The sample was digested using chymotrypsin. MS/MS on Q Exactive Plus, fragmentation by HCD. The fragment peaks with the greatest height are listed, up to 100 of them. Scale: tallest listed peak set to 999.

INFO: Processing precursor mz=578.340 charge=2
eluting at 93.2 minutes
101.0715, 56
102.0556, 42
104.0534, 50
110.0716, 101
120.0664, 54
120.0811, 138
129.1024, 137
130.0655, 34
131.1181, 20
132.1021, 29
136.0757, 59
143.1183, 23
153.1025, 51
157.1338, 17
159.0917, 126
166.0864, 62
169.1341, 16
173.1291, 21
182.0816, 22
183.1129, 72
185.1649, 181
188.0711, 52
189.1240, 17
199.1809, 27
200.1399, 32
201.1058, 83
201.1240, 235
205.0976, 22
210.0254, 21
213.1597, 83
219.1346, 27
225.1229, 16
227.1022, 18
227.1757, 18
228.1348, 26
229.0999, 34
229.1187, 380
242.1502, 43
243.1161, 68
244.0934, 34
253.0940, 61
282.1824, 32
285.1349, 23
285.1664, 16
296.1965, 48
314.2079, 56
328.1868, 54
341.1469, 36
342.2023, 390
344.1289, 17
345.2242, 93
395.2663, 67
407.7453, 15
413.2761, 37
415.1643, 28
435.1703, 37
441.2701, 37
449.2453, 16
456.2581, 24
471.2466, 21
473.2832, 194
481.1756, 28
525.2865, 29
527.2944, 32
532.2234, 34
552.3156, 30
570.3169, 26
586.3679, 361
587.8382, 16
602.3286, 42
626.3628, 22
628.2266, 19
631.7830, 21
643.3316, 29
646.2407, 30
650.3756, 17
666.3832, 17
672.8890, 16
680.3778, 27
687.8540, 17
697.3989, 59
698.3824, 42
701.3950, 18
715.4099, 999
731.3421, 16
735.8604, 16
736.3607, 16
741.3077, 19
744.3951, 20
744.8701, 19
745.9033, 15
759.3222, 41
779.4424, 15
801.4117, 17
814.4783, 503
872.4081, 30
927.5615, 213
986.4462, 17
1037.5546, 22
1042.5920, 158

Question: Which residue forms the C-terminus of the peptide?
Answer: That is leucine or isoleucine (L/I).

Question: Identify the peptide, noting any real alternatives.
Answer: LDLVELQRGL
Probability: 99%
Next best: none close

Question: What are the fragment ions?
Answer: Q immonium = 101.0715; E immonium = 102.0556; y(1) = 132.1021; int(LV-CO) = 185.1649; y(2) = 189.1240; a(2) = 201.1240; int(LV) = 213.1597; b(2) = 229.1187; int(LQ) = 242.1502; int(QR) = 285.1664; a(3) = 314.2079; int(DLV) = 328.1868; b(3) = 342.2023; y(3) = 345.2242; y(7)(2+) = 407.7453; a(4) = 413.2761; b(4) = 441.2701; y(4)-NH3 = 456.2581; y(4) = 473.2832; int(ELQR) = 527.2944; b(5) = 570.3169; y(5) = 586.3679; y(6)-H2O = 697.3989; y(6)-NH3 = 698.3824; y(6) = 715.4099; y(7) = 814.4783; y(8) = 927.5615; y(9) = 1042.5920

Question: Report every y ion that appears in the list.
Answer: y1, y2, y3, y4, y5, y6, y7, y8 and y9.

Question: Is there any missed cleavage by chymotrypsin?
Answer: Missed after L1, L3 and L6; count 3.